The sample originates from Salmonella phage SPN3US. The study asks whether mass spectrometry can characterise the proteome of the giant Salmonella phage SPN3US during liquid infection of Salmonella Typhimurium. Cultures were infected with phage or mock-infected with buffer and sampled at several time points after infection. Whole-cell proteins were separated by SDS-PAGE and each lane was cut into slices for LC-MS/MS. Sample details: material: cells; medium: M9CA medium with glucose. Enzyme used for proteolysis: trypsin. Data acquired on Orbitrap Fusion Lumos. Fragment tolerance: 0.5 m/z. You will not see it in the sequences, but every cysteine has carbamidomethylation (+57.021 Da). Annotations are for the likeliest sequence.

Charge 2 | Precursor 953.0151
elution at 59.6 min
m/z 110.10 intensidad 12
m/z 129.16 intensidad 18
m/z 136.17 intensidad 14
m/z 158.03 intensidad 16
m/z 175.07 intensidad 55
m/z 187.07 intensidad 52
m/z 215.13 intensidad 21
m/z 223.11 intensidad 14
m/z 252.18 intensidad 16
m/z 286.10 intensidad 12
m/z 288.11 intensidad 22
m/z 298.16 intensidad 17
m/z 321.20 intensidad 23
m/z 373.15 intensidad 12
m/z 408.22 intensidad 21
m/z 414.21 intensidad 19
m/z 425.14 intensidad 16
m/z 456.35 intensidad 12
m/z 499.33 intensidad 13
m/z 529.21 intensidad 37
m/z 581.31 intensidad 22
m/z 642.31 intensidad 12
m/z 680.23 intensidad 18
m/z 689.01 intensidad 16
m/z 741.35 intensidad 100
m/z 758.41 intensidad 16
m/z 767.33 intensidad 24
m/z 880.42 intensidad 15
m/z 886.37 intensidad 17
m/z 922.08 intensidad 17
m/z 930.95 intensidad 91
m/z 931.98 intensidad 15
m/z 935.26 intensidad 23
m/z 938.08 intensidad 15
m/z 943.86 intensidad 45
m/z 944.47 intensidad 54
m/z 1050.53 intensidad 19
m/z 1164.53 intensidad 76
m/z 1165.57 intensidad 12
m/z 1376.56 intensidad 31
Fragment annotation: y1 = 175.07; y3 = 425.14; y5 = 581.31; y6 = 680.23; y7 = 767.33; y8 = 880.42; y10 = 1050.53; y11 = 1164.53; y13 = 1376.56; y13++ = 689.01; b2 = 215.13; b4 = 373.15; b5 = 529.21; b7 = 741.35; y1-NH3 = 158.03; a2 = 187.07; precursor-H2O++ = 943.86; imm. Y = 136.17; y11 isotope = 1165.57
Assignment: TIGTRPDNGLLSVGVSYR
How sure: high, 99%
Modifications: none; Precursor error: +2.1 ppm; Intensity explained: 57%; Cleavages seen: 11 of 17; Cleavage: one end was not made by the enzyme; Residues whose order the peaks leave open: T1-I2, G3-T4, P6-D7, G9-L10, G14-V15, S16-Y17